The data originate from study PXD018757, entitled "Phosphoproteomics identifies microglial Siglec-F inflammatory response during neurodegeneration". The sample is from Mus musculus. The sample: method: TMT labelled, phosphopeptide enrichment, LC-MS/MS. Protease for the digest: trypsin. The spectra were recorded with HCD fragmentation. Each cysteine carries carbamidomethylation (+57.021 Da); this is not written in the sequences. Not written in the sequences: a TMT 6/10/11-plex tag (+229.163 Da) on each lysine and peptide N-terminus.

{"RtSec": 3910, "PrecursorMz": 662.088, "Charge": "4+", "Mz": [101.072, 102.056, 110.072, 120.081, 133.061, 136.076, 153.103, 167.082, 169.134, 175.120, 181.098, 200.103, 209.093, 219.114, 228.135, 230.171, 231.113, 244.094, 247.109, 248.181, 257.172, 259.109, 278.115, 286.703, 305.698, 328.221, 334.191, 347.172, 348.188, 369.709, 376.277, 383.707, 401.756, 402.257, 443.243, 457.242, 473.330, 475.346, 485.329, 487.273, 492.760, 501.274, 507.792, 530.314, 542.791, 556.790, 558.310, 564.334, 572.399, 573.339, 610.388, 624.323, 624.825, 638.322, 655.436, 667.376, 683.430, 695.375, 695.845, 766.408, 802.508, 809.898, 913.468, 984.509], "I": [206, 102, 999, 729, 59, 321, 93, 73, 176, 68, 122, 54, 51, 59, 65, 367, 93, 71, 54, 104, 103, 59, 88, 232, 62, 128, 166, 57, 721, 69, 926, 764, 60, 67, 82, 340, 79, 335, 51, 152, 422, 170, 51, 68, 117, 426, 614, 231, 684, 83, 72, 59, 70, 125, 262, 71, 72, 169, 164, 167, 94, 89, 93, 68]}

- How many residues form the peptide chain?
  A total of 19 residues.

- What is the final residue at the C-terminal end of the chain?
  Lysine (K)

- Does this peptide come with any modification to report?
  Yes. To be listed: phosphorylation on T16.

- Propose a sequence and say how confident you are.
  EGAAHAFAQYNLDQFT(ph)PVK [0.99]

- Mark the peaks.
  Imm-Q = 101.07, Imm-E = 102.06, Imm-H = 110.07, Imm-F = 120.08, Imm-Y = 136.08, internal AQ = 200.10, internal AF = 219.11, internal NL = 228.14, whole tag = 230.17, internal DQ = 244.09, internal YN = 278.12, y3++ = 286.70, y4-H3PO4++ = 328.22, internal FAQ = 347.17, b5++ = 348.19, y1 = 376.28, b6++ = 383.71, y5-H3PO4++ = 401.76, b7++ = 457.24, y2 = 475.35, b3 = 487.27, b8++ = 492.76, a4 = 530.31, b9++ = 556.79, b4 = 558.31, y3 = 572.40, b10++ = 638.32, y4-H3PO4 = 655.44, a5 = 667.38, b5 = 695.38, b6 = 766.41, y5-H3PO4 = 802.51, b7 = 913.47, b8 = 984.51